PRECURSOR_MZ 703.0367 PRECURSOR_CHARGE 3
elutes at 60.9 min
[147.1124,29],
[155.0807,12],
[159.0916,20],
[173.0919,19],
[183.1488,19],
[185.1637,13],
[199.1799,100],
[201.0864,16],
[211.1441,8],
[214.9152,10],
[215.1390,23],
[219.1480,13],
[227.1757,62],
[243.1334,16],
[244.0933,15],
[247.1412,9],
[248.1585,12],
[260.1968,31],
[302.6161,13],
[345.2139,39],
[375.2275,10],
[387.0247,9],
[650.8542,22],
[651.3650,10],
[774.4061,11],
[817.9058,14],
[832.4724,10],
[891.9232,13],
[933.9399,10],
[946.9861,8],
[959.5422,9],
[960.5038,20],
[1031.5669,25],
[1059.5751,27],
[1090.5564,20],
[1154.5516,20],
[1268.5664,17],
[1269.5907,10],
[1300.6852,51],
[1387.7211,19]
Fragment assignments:
mz,ion
147.1124,y1+
183.1488,internal-PI-CO
199.1799,a2+
211.1441,internal-PI
215.1390,internal-TL
219.1480,internal-VF-CO
227.1757,b2+
243.1334,internal-IE
247.1412,internal-VF
650.8542,y11++
817.9058,y14++
832.4724,y7+
1090.5564,y9+
1300.6852,y11+
1387.7211,y12+
Interpretation: IIVFSC[Carbamidomethyl]SPIEEDEKTLVK
Estimated probability: 90%
Theoretical neutral mass: 2106.0919 Da; Intensity explained: 51%; Bonds covered: 7 of 17; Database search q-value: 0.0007; Source protein: VWFA domain-containing protein (ASPBRDRAFT_132023, A0A1L9UBC7); Residues: 110-127; Species: Aspergillus brasiliensis; Measured neutral mass: 2106.088 Da

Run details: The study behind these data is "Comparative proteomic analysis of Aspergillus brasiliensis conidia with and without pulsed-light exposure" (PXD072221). Biological source: Aspergillus brasiliensis CBS 101740. Recorded for this sample: strain: CBS 101740; material: conidia; treatment: untreated control; dose: 0 J/cm2. Enzyme: trypsin. The spectra were recorded on Q Exactive HF.